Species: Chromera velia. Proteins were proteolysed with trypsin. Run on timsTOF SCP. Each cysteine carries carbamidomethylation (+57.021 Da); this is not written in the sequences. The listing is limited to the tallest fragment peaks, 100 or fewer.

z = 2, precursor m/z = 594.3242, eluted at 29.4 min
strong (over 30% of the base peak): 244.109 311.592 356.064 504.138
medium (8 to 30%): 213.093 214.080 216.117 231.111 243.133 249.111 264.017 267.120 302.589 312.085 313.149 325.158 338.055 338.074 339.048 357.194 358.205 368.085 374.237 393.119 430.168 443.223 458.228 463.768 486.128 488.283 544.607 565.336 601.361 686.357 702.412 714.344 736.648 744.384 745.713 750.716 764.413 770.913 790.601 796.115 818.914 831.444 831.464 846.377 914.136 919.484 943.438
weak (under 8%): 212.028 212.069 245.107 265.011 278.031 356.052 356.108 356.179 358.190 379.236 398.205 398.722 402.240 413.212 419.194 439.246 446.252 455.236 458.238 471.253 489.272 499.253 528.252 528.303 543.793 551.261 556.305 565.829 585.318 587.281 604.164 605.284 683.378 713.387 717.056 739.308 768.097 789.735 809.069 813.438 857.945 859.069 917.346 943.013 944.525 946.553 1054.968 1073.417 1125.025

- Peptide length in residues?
  Residue count: 10.

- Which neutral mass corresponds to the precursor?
  First m/z − 1.00728, then × 2: 1186.634 Da.

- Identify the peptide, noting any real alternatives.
  #1 GWLETINNLK: 99%

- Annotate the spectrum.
  * 374.237 = y3
* 488.283 = y4
* 601.361 = y5
* 702.412 = y6
* 831.464 = y7
* 944.525 = y8
* 244.109 = b2
* 357.194 = b3
* 587.281 = b5
* 471.253 = y4-17
* 813.438 = y7-18
* 463.768 = y8-18(2+)
* 216.117 = a2
* 585.318 = precursor-18(2+)
* 443.223 = internal TINN

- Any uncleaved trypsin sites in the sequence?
  Missed sites: 0.

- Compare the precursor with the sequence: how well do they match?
  The theoretical value, m/z 594.3246, yields a relative error of -0.7 ppm.

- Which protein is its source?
  photosystem I (psaB, D9IXI4), residues 904 to 913.